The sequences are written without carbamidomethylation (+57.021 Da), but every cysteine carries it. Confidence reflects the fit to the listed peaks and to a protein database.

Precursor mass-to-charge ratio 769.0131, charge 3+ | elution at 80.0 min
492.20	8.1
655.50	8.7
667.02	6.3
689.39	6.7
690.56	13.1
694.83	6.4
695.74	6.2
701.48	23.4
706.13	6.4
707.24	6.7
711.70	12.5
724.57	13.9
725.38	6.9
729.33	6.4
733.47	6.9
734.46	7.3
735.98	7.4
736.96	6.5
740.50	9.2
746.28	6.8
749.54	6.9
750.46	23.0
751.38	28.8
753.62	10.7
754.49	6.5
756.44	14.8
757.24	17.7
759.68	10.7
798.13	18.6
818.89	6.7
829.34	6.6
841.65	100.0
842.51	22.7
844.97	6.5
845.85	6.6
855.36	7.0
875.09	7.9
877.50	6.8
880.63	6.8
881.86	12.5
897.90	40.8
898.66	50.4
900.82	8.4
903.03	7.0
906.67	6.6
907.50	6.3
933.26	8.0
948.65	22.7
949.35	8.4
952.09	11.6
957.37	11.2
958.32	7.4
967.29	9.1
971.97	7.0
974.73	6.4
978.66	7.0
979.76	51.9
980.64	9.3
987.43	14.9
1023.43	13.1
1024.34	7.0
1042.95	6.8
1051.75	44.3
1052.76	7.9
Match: SDGSYISFDENACVIIRDDK at M+1 (40%); else SDGSYISFDEN[+0.9840]ACVIIRDDK (35%)
Neutral mass: 2304.017 Da (M+1 peak)
What each peak is, assuming the first: 759.68 y6; 667.02 y11^2; 724.57 y12^2; 798.13 y13^2; 841.65 y14^2; 897.90 y15^2; 979.76 y16^2; 1023.43 y17^2; 1051.75 y18^2; 701.48 y18^3; 492.20 b5-H2O

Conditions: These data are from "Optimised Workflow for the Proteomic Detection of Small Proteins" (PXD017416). Sample: Bacillus subtilis subsp. subtilis str. 168. Experimental condition: strain: 168 trp+; material: cells (intracellular proteins); extract: Arg-C digest; method: LTQ Orbitrap Elite, CID. Frag. method: CID. Fragment tolerance: 0.5 m/z.